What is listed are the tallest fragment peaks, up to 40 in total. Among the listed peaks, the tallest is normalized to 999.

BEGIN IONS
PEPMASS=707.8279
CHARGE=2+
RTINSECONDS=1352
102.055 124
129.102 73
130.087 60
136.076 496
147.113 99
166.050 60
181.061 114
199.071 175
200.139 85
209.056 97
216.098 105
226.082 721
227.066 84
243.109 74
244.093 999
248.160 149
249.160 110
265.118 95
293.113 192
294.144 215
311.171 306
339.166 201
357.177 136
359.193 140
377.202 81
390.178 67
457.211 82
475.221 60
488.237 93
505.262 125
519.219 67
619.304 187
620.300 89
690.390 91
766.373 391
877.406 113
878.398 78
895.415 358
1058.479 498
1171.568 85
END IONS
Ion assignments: 147.113: y1 +K; 248.160: y2 +T; 377.202: y3 +E; 505.262: y4 +Q; 619.304: y5 +N; 766.373: y6 +F; 895.415: y7 +E; 1058.479: y8 +Y; 1171.568: y9 +I; 244.093: b2 +EN; 357.177: b3 +I; 129.102: y1-H2O; 130.087: y1-NH3; 359.193: y3-H2O; 488.237: y4-NH3; 877.406: y7-H2O; 226.082: b2-H2O; 227.066: b2-NH3; 339.166: b3-H2O; 102.055: a1; 216.098: a2; 243.109: internal NQ; 265.118: internal YE-CO; 293.113: internal YE; 390.178: internal FNQ; 519.219: internal EFNQ; 136.076: Imm-Y
Plausible peptides:
1. ENIYEFNQETK, near certain
Modifications: none; Molecular formula: C62H91N15O23; Calculated monoisotopic mass: 1413.6412 Da; Error: +0.0 ppm; Bond coverage: 9 of 10; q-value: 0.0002; Taxon: Drosophila melanogaster; Measured neutral mass: 1413.641 Da; Order taken from the database: E1-N2

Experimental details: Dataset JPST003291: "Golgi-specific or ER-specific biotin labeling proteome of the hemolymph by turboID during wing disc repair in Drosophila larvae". The sample analysed here came from Drosophila melanogaster. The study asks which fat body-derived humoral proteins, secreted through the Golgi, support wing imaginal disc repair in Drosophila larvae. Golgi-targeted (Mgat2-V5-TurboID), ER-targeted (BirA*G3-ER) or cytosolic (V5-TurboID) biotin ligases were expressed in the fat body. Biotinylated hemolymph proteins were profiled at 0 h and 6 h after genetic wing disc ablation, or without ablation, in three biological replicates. Sample details: material: larval hemolymph; genotype: fat body Mgat2-V5-TurboID (Golgi-targeted); treatment: wing disc ablation. The protein sample was treated with trypsin for digestion. Fragmentation was carried out by HCD, with Q Exactive as the instrument.